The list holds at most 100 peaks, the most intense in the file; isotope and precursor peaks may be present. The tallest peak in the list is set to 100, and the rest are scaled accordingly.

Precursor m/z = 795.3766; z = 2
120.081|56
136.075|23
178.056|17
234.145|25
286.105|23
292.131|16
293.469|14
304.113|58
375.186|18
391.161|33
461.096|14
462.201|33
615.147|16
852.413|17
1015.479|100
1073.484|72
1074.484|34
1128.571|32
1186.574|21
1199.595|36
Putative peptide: FDQALYQDDFISK 90%
Modifications: none
Monoisotopic mass: 1588.7409 Da
Error: -1.4 ppm
Explained intensity: 56%
Protein match: Penicillin-binding protein 4* (pbpE, P32959)
Position in protein: 252-264
Protein's organism: Bacillus subtilis
Measured neutral mass: 1588.739 Da
Residues the ladder does not order: F1-Q3, Q7-I11, S12-K13
Assignments:
  120.08 Imm-F
  136.08 Imm-Y
  234.15 y2
  292.13 internal YQ
  391.16 b3
  462.20 b4
  852.41 y7
  1015.48 y8
  1128.57 y9
  1199.60 y10

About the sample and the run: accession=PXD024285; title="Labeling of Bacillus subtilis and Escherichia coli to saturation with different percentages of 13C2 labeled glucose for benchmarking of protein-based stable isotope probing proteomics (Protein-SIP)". Species in the dataset: Escherichia coli and Bacillus subtilis subsp. subtilis 6051-HGW. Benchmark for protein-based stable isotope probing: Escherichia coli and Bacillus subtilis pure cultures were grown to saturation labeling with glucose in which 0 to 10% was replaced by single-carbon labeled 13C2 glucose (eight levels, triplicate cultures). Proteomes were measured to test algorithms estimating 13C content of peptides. Sample details: strain: ATCC 6051; material: cells; medium: Bacillus minimal medium with glucose; treatment: glucose-2-13C labeling; dose: 0% 13C2 glucose (natural abundance). Cleavage enzyme: trypsin. Fragmentation: HCD; instrument: Q Exactive Plus.